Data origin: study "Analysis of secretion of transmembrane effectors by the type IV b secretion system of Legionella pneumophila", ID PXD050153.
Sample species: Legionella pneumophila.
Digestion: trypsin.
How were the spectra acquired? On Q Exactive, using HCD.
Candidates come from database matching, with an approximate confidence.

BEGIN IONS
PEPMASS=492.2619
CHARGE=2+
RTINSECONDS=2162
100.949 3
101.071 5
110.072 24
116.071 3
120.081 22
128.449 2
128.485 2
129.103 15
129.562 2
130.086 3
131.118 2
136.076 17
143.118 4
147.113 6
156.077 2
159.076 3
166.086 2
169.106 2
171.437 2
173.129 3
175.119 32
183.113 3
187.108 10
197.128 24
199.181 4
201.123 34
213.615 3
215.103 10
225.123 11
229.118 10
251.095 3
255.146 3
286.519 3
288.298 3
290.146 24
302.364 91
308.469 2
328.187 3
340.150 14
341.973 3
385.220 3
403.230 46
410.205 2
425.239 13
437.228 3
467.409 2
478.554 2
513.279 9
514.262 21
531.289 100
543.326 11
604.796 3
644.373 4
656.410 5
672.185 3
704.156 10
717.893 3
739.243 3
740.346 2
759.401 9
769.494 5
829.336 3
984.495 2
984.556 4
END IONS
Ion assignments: y4 (531.289) | y3 (403.230) | internal ID-CO (201.123) | y1 (175.119) | a2 (197.128) | y2 (290.146) | y4-NH3 (514.262) | b3 (340.150) | b2 (225.123) | internal ID (229.118) | y6 (759.401) | y4-H2O (513.279) | imm Q (101.071) | y5 (644.373) | y3-H2O (385.220)
Proposed peptide: (-17.03)-QIDIQLDR
Confidence in the match: 0.99
Elemental formula: C42H70N12O15
Error: +0.9 ppm
Cleavages seen: 6 of 7